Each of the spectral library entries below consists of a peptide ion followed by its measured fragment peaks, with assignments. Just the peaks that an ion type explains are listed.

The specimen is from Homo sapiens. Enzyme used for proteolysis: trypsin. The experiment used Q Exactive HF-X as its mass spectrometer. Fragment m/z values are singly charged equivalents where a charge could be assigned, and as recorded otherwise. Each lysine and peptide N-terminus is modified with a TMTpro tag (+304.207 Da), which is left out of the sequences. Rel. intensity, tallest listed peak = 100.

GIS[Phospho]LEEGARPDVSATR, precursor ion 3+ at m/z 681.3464
112.087; 12 = imm R-17
158.093; 20 = y_1-17
175.119; 86 = y_1
259.140; 19 = y_2-17
305.214; 19 = intact tag
373.195; 7 = y_7^2
434.236; 11 = y_4
442.733; 7 = y_8-17^2
475.321; 9 = b_2
533.304; 100 = y_5
544.342; 17 = b_3-98
570.791; 9 = y_11-18^2
600.340; 9 = b_9-98^2
657.425; 15 = b_4-98
745.384; 76 = y_7
786.469; 24 = b_5-98
791.912; 8 = y_15-98^2
799.428; 9 = b_13-98^2
885.465; 9 = b_15-98^2
915.512; 13 = b_6-98
1012.517; 16 = y_10-17
1029.542; 76 = y_10
1158.587; 47 = y_11
1270.605; 8 = y_12-17
1400.711; 19 = y_13
1411.751; 37 = b_11-98
1668.881; 11 = b_14-98
Probability correct: 99%